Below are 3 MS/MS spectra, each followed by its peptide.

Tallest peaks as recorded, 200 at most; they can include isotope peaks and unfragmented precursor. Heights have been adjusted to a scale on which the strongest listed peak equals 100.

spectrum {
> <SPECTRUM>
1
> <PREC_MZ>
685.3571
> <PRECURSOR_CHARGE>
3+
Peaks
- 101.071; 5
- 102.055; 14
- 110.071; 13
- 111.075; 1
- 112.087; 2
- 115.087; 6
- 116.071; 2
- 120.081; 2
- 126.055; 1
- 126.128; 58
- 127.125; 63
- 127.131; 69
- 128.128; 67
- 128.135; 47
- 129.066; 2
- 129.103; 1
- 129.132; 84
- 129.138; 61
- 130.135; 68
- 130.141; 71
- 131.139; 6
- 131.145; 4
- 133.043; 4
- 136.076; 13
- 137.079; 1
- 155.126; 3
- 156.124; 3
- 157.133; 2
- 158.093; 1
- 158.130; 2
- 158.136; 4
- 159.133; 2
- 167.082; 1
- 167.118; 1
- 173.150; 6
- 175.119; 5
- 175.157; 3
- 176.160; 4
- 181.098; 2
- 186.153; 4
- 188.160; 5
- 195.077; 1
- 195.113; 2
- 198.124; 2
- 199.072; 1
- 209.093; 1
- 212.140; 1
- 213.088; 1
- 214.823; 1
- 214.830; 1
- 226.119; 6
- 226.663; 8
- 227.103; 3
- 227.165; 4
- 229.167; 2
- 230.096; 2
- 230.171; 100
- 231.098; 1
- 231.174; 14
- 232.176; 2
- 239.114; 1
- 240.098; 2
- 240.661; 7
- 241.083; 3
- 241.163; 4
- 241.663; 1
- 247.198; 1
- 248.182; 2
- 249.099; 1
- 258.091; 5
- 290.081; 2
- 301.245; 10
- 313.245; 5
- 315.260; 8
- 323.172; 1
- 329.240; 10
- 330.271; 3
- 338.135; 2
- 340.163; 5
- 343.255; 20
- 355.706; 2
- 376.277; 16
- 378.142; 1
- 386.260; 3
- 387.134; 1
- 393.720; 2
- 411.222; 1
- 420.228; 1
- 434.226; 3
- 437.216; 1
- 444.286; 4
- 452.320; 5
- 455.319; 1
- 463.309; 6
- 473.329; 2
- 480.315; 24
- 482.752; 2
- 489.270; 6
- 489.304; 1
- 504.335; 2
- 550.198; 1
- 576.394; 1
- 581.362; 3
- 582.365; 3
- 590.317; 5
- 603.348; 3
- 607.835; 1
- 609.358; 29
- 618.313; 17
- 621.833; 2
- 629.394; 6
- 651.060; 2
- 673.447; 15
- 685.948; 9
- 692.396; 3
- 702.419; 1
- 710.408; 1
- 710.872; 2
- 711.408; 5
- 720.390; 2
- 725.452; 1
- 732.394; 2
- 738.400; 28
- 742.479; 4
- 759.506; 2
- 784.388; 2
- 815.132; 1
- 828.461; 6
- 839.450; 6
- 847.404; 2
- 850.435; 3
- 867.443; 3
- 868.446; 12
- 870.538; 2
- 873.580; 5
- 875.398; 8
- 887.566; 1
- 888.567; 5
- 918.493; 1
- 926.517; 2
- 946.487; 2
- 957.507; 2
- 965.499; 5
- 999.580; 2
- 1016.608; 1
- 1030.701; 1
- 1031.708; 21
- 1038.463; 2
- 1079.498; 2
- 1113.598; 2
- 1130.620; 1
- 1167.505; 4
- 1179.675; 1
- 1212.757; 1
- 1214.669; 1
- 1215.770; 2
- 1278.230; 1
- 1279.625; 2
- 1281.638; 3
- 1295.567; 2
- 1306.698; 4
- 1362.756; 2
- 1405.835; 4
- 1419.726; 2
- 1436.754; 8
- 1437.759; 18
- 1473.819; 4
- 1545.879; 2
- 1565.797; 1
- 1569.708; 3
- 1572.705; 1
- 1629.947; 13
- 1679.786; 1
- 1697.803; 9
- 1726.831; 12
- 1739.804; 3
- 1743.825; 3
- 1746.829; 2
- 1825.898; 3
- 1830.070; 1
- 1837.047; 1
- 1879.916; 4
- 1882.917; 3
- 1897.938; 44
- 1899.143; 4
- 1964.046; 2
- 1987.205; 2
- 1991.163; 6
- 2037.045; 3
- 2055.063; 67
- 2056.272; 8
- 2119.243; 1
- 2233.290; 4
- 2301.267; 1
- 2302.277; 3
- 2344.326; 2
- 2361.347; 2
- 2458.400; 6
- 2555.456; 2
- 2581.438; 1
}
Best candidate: [+229.1629]-VC[+57.0215]EPC[+57.0215]YEQLNRK[+229.1629]
Confidence in the match: 90%
From protein: Hepatocyte growth factor-regulated tyrosine kinase substrate (HGS, O14964)
Position in protein: 211-222
Observed mass: 2053.049 Da
Assignments: intact tag = 230.171, reporter ion = 129.132, reporter ion = 130.141, reporter ion = 127.131, reporter ion = 130.135, reporter ion = 128.128, reporter ion = 127.125, reporter ion = 129.138, reporter ion = 126.128, reporter ion = 128.135, b3 = 618.313, y1 = 376.277, intact tag isotope = 231.174, E immonium = 102.055, Y immonium = 136.076, b1 = 329.240, a1 = 301.245, y9 = 1436.754, b5 = 875.398, y3-17 = 629.394, b2 = 489.270, reporter ion = 131.139, Q immonium = 101.071, a3 = 590.317, C(cam) immonium = 133.043, reporter ion = 131.145, b7 = 1167.505, y4-17 = 742.479, y5(2+) = 444.286, b6 = 1038.463, y5-17 = 870.538, a5 = 847.404, y4 = 759.506, y9-17 = 1419.726, R-17 immonium = 112.087, y6-17 = 999.580, b8 = 1295.567, intact tag 2nd isotope = 232.176, y5 = 887.566, y10 = 1565.797, y7 = 1179.675, Y immonium isotope = 137.079, y6 = 1016.608

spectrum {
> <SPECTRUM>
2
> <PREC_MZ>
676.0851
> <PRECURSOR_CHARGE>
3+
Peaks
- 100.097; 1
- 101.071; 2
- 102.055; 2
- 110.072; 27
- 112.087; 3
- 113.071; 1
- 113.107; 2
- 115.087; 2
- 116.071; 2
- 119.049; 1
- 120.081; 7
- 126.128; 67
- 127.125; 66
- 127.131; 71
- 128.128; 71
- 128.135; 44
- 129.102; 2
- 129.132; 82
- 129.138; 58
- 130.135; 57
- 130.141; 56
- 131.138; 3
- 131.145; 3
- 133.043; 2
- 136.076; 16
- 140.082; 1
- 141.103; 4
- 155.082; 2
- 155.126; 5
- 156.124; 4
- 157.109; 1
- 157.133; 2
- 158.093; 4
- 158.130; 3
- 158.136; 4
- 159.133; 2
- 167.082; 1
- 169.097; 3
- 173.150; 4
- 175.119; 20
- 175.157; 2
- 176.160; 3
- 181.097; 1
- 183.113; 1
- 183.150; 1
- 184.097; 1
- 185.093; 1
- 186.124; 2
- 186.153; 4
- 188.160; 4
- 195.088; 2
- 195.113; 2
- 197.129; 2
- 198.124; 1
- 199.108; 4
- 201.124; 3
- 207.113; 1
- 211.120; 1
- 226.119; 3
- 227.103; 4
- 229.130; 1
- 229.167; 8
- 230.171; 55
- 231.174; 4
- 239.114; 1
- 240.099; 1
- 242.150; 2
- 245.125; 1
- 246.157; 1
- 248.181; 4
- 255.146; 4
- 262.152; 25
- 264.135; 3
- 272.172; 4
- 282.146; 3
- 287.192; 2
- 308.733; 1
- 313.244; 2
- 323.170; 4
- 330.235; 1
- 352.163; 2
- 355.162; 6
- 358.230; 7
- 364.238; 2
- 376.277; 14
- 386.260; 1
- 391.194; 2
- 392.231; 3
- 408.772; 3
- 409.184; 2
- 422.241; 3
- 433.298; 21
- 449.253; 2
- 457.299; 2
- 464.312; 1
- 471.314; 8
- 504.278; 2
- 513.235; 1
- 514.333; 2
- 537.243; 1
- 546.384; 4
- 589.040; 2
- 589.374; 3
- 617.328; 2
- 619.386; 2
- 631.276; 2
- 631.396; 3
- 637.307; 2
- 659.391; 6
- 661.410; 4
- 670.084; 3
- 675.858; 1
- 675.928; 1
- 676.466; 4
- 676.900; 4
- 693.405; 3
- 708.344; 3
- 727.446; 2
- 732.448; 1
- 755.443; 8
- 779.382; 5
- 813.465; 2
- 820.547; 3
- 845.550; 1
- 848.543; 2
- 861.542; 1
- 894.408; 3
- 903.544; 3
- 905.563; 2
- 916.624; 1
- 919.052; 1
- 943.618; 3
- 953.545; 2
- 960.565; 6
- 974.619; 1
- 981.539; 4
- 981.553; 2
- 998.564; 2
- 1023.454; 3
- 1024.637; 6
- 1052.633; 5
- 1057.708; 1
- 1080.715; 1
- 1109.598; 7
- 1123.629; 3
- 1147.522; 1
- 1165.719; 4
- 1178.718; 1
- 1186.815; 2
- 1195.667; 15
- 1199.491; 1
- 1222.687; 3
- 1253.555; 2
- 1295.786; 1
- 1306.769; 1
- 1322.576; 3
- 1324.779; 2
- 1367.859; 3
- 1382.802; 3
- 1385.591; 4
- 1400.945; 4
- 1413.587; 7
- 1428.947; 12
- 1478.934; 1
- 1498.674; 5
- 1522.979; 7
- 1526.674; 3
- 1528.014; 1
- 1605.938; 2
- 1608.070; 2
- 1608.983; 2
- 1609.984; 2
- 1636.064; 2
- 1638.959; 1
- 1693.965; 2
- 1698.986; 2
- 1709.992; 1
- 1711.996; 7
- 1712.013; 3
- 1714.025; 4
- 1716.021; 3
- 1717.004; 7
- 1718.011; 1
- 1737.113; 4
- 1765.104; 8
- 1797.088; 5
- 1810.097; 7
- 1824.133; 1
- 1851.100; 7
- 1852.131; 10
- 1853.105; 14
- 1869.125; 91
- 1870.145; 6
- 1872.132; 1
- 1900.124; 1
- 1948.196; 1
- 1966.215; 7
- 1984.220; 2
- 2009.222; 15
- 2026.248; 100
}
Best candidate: [+229.1629]-GK[+229.1629]GFGFIK[+229.1629]LESR
Confidence in the match: 90%
From protein: Splicing factor, proline- and glutamine-rich (SFPQ, P23246)
Position in protein: 331-342
Observed mass: 2025.233 Da
Assignments: precursor = 2026.248, reporter ion = 129.132, reporter ion = 127.131, reporter ion = 128.128, reporter ion = 126.128, reporter ion = 127.125, reporter ion = 129.138, reporter ion = 130.135, reporter ion = 130.141, intact tag = 230.171, reporter ion = 128.135, y2 = 262.152, y1 = 175.119, b11 = 1852.131, b10 = 1765.104, b8 = 1522.979, F immonium = 120.081, a6 = 1024.637, b6 = 1052.633, intact tag isotope = 231.174, b7 = 1165.719, y1-17 = 158.093, a10 = 1737.113, R-17 immonium = 112.087, y10 = 1382.802, reporter ion = 131.145, precursor-18(3+) = 670.084, reporter ion = 131.138, a4 = 820.547, b9 = 1636.064, E immonium = 102.055, b5 = 905.563, b4 = 848.543, a9 = 1608.070, b1 = 287.192, y4 = 504.278, y3 = 391.194, y1-18 = 157.109, y6 = 974.619, a11 = 1824.133, y2-17 = 245.125, y8 = 1178.718, y5 = 861.542

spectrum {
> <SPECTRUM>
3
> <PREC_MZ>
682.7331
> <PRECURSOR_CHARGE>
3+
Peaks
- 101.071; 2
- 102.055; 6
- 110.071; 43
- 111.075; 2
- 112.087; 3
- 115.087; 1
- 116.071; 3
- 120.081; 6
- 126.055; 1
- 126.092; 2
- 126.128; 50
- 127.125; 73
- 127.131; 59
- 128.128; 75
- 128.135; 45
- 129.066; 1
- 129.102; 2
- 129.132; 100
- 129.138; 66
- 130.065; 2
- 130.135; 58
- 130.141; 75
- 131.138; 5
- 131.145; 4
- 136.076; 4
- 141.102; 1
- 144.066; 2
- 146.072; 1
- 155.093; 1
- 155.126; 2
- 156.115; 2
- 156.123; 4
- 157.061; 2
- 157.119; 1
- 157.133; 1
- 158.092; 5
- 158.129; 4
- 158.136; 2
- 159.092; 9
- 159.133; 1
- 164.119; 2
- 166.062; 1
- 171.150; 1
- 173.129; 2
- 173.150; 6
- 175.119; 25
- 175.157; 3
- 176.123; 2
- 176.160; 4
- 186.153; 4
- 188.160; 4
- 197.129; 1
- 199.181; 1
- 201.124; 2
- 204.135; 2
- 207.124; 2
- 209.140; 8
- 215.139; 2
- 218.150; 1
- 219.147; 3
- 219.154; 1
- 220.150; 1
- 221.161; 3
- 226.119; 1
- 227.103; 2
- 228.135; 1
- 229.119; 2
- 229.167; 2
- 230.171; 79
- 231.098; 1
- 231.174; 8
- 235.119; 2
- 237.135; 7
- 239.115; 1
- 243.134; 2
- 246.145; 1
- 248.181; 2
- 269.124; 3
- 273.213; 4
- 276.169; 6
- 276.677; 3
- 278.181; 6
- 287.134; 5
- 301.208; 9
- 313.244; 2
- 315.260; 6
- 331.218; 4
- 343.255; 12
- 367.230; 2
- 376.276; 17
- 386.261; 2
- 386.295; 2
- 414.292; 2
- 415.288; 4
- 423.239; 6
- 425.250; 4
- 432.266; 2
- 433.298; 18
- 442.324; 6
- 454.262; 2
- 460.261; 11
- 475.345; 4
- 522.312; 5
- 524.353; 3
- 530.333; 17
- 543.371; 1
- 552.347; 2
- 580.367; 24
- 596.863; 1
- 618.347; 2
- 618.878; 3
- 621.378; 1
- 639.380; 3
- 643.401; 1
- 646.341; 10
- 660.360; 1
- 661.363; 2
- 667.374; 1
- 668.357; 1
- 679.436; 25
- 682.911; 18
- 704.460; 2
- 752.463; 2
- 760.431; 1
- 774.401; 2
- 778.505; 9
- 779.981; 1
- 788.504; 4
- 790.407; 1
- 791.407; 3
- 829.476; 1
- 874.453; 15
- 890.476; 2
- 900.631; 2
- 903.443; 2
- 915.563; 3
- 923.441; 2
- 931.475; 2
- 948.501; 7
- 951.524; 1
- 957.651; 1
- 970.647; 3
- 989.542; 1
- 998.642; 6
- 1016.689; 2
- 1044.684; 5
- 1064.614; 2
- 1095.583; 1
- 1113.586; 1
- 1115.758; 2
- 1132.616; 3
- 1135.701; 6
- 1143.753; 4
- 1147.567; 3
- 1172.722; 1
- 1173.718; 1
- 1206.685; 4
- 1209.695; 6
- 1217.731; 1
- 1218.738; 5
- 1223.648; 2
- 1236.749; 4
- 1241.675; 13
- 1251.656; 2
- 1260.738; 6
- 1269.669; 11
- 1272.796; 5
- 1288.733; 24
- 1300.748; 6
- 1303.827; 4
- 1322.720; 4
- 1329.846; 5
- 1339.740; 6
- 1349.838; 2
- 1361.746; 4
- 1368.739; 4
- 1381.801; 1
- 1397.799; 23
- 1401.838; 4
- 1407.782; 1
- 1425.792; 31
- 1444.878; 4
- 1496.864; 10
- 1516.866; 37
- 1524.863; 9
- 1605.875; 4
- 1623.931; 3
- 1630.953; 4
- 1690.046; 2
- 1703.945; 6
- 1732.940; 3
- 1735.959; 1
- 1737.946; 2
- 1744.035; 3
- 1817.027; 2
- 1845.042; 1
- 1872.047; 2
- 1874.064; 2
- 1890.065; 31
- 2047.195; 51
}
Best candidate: [+229.1629]-LVTK[+229.1629]GSVEEDILER
Confidence in the match: 99%
From protein: Chromodomain-helicase-DNA-binding protein 1 (CHD1, O14646)
Position in protein: 912-925
Observed mass: 2045.177 Da
Assignments: reporter ion = 129.132, intact tag = 230.171, reporter ion = 130.141, reporter ion = 128.128, reporter ion = 127.125, reporter ion = 129.138, reporter ion = 127.131, reporter ion = 130.135, reporter ion = 126.128, reporter ion = 128.135, b10 = 1516.866, y1 = 175.119, y4 = 530.333, b1 = 343.255, intact tag isotope = 231.174, a1 = 315.260, b2 = 442.324, E immonium = 102.055, y13 = 1703.945, y2-17 = 287.134, reporter ion = 131.138, b8 = 1272.796, b6 = 1044.684, y1-17 = 158.092, b9 = 1401.838, reporter ion = 131.145, b7 = 1143.753, R-17 immonium = 112.087, y6 = 774.401, y1 isotope = 176.123, b4 = 900.631, a7 = 1115.758, a6 = 1016.689, y7 = 903.443, b5 = 957.651, b3 = 543.371

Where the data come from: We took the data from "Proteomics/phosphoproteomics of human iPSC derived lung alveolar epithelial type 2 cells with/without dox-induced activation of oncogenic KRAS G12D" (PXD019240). Species of origin: Homo sapiens. The digestion used trypsin. These spectra were measured on Q Exactive HF-X. Fragments with a clear isotope pattern were recalculated as singly charged ions.